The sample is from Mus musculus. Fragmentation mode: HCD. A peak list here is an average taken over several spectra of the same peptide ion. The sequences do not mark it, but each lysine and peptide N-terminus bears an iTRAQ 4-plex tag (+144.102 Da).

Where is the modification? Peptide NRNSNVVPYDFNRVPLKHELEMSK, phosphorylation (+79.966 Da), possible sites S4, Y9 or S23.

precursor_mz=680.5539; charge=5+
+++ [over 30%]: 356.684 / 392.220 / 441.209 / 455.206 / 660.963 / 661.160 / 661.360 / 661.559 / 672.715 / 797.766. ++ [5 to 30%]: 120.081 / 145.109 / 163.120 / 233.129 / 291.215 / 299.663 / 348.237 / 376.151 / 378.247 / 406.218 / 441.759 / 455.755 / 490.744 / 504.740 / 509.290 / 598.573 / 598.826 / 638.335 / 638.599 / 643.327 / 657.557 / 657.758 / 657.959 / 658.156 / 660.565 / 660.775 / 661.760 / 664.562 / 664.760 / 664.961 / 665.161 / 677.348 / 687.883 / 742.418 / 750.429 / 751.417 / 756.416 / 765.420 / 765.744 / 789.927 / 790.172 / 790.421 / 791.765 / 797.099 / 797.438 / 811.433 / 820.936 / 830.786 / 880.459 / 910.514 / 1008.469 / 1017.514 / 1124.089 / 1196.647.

Site: S4. Peptide: NRNS(ph)NVVPYDFNRVPLKHELEMSK. Looking at b6^2+ at 455.206, y17^3+ at 797.766 and y18^3+ at 830.786, the match is with S4, not with Y9. The ions b6^2+ at 455.206, y14^3+ at 672.715 and y17^3+ at 797.766 fit S4 and not S23.

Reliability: very strong, 99%
Fragment annotation: [(291.215, "y1"), (378.247, "y2"), (509.290, "y3"), (638.335, "y4"), (751.417, "y5"), (880.459, "y6"), (1017.514, "y7"), (750.429, "y10^2+"), (672.715, "y14^3+"), (765.420, "y16^3+"), (797.766, "y17^3+"), (830.786, "y18^3+"), (455.206, "b6^2+"), (1008.469, "b7"), (504.740, "b7^2+"), (299.663, "b4-98^2+"), (356.684, "b5-98^2+"), (811.433, "b6-98"), (406.218, "b6-98^2+"), (455.755, "b7-98^2+"), (643.327, "b10-98^2+"), (660.963, "prec-98^5+"), (376.151, "internal PYD"), (120.081, "imm(F)"), (145.109, "intact tag"), (661.160, "prec-98^5+ isotope"), (661.360, "prec-98^5+ 2nd isotope"), (661.559, "prec-98^5+ 3rd isotope"), (765.744, "y16^3+ isotope")]